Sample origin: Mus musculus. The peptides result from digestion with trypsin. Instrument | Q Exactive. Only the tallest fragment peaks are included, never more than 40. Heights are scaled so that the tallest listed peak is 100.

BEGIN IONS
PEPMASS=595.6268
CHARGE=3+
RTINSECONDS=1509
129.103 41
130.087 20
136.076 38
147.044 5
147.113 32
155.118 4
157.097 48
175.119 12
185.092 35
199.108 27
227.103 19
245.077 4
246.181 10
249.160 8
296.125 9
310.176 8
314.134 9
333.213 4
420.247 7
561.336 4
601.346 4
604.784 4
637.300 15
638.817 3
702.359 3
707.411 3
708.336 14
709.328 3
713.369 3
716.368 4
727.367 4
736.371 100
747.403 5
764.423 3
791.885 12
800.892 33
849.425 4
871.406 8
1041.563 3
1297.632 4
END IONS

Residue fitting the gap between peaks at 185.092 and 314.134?
The step is 129.042; glutamate (E) has residue mass 129.043 and matches it.

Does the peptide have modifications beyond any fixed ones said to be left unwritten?
Yes. On the peptide: carbamidomethylation on C12.

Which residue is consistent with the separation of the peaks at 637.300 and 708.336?
Difference 71.036, in line with alanine (A) (residue mass 71.037).

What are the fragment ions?
  147.113 y(1) +K
  246.181 y(2) +V
  333.213 y(3) +S
  420.247 y(4) +S
  637.300 y(6) +GC(cam)
  708.336 y(7) +A
  871.406 y(8) +Y
  736.371 y(13)^2
  800.892 y(14)^2 +E
  849.425 y(15)^2 +P
  185.092 b(2) +SP
  314.134 b(3) +E
  129.103 y(1)-H2O
  130.087 y(1)-NH3
  727.367 y(13)-H2O^2
  791.885 y(14)-H2O^2
  296.125 b(3)-H2O
  157.097 a(2)
  199.108 int(PE-CO)
  227.103 int(PE)
  601.346 int(PVRFT)
  136.076 Imm-Y

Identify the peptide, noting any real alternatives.
SPEPVRFTYAGC(cam)SSVK [confident]

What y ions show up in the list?
y1, y2, y3, y4, y6, y7, y8, y13, y14 and y15.

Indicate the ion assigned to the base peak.
m/z 736.371: y(13)^2, the last 13 residues (PVRFTYAGCSSVK), charge 2+.

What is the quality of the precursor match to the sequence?
Taking 595.6260 as the calculated m/z, the error equals +1.3 ppm.